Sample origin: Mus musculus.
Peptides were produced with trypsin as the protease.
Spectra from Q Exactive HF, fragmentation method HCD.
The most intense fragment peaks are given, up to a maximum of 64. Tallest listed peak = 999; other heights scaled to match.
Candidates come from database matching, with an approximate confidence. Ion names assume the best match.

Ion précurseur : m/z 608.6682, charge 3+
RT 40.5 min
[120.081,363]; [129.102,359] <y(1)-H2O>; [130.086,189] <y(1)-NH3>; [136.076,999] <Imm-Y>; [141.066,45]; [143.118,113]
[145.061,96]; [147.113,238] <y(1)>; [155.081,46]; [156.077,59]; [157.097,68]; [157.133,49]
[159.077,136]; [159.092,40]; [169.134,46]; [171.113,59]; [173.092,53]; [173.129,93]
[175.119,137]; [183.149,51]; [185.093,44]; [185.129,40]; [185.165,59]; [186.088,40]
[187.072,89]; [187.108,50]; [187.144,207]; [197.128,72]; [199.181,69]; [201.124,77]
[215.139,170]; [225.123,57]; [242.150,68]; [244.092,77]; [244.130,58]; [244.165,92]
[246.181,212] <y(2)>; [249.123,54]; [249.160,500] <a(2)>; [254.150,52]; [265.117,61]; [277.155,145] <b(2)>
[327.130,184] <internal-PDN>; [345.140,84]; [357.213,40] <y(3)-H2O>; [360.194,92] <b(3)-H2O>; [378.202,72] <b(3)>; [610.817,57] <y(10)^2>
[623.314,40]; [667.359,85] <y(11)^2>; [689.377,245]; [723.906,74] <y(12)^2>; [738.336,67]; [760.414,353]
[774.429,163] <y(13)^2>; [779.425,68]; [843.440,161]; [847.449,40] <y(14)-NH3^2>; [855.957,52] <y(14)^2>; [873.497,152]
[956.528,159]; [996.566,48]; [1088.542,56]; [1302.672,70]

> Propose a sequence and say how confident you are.
1. LYTLIVRPDNTYEVK (99%)

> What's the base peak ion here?
m/z 136.076 represents Imm-Y, namely the immonium ion of tyrosine.

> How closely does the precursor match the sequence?
Error -0.1 ppm vs. calculated m/z 608.6682.